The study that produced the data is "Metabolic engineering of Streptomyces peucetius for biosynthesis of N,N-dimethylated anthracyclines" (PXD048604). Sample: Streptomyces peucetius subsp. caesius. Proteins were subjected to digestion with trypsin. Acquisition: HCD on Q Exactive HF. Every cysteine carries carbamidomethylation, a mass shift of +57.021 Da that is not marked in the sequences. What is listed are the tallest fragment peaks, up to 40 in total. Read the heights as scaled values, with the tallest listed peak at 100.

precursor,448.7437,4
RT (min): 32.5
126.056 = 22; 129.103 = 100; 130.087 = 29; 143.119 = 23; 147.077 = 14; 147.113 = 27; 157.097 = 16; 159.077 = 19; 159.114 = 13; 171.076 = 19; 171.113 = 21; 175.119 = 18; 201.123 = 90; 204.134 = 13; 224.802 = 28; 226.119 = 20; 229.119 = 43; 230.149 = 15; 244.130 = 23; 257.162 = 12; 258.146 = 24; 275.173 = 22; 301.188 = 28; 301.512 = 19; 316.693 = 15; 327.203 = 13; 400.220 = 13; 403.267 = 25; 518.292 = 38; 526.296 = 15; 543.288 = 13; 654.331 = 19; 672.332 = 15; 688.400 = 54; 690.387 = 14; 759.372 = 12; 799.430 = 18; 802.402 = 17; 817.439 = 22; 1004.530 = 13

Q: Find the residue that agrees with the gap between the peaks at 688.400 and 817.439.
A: Delta = 129.039; match: glutamate (E) (residue mass 129.043).

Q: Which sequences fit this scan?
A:
* VESPTKFSVEGIDKQK [almost certain]

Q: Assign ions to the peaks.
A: 129.103 y1-H2O; 201.123 a2; 688.400 y6; 229.119 b2; 518.292 y4; 130.087 y1-NH3; 147.113 y1; 403.267 y3; 258.146 y2-NH3; 244.130 internal-DK; 143.119 internal-GI-CO; 817.439 y7; 275.173 y2; 171.113 internal-GI; 799.430 y7-H2O; 230.149 internal-TK; 690.387 y12 2+; 327.203 internal-PTK; 400.220 y7-H2O 2+; 257.162 y2-H2O

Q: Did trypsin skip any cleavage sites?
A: It contains 2, located after K6 and K14.

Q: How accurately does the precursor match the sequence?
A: Error +2.4 ppm vs. calculated m/z 448.7426.

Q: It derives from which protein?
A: Large ribosomal subunit protein uL6 (rplF, A0ABY6IA43), residues 126 to 141.